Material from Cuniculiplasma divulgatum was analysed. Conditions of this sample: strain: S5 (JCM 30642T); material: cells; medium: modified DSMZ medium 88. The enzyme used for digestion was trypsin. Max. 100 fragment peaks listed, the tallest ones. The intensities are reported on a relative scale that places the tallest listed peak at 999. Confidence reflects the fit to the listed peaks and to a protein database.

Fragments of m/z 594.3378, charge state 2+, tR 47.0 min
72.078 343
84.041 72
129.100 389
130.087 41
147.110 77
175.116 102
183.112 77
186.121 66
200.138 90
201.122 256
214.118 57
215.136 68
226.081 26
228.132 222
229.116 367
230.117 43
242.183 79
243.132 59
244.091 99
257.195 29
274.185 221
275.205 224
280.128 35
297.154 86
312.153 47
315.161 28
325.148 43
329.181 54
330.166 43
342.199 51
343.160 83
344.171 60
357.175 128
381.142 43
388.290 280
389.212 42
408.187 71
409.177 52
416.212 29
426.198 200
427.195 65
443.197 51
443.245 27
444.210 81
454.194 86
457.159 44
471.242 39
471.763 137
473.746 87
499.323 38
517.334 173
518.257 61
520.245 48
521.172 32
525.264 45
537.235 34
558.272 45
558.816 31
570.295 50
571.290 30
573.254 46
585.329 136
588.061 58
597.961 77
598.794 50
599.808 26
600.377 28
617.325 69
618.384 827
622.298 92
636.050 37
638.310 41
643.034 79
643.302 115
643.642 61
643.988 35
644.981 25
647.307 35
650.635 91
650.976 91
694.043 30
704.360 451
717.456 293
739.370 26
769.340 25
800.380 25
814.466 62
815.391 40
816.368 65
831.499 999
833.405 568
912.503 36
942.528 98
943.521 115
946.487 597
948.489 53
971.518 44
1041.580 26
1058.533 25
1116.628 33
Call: AGVENVTELKK (99%)
Modifications: none; Formula: C51H90N14O18; Bonds covered: 9 of 10; Source protein: Glycogen phosphorylase, muscle form (PYGM, P00489); Protein positions: 20-30; Taxon: Oryctolagus cuniculus; Termini: one end was not made by the enzyme
Marked peaks:
- 130.087: y1-NH3
- 147.110: y1
- 200.138: a3
- 228.132: b3
- 257.195: y2-H2O
- 275.205: y2
- 312.153: int. VTE-H2O
- 325.148: int. VEN-H2O
- 329.181: a4
- 330.166: int. VTE
- 343.160: int. VEN
- 357.175: b4
- 388.290: y3
- 444.210: int. ENVT
- 454.194: b5-NH3
- 471.763: y8-H2O^2+
- 499.323: y4-H2O
- 517.334: y4
- 558.816: y10^2+
- 570.295: b6
- 585.329: precursor-H2O^2+
- 600.377: y5-H2O
- 618.384: y5
- 717.456: y6
- 800.380: b8
- 814.466: y7-NH3
- 831.499: y7
- 942.528: y8-H2O
- 943.521: y8-NH3
- 1041.580: y9-H2O
- 1116.628: y10